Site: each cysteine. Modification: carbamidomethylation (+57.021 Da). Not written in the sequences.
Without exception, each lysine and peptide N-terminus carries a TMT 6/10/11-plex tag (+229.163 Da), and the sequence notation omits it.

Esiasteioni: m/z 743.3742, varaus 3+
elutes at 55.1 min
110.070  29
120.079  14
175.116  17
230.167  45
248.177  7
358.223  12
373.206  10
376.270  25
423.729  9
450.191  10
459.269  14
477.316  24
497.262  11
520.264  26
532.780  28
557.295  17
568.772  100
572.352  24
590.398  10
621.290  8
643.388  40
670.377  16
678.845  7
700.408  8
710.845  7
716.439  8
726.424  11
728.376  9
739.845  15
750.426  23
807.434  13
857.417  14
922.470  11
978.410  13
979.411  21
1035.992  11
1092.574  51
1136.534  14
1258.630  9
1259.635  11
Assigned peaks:
y1 376.27
y2 477.32
y3 590.40
y4 750.43
y6 922.47
y8 1092.57
b5^2 373.21
b8 1136.53
b8^2 568.77
b12^2 739.85
b5-17 728.38
b6-17 857.42
F immonium 120.08
intact tag 230.17
Top hit: GSSQREFN(deam)GLGDCLTK (confidence 0.90)
Chemical formula: C88[13C]8H156N24[15N]2O32S
Precursor mass error: -13.5 ppm
Protein match: ADP/ATP translocase 1 (Slc25a4, P48962)
Protein positions: 148-163
Neutral mass: 2227.101 Da
Residues whose order the peaks leave open: G1-R5, E6-N8, G9-L10, G11-D12

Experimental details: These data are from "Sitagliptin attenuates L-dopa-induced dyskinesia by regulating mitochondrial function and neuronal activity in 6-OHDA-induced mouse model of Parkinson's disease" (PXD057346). Organism(s): Mus musculus. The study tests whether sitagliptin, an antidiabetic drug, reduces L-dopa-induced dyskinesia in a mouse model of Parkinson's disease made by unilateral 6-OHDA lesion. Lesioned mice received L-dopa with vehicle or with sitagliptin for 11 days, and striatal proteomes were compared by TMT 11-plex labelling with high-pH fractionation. Recorded for this sample: run type: fraction series; material: striatum; mixed conditions: vehicle + L-dopa and sitagliptin + L-dopa; fraction: fraction 01. The protein sample was treated with trypsin for digestion. The spectra come from Orbitrap Exploris 240, and fragmentation was by HCD.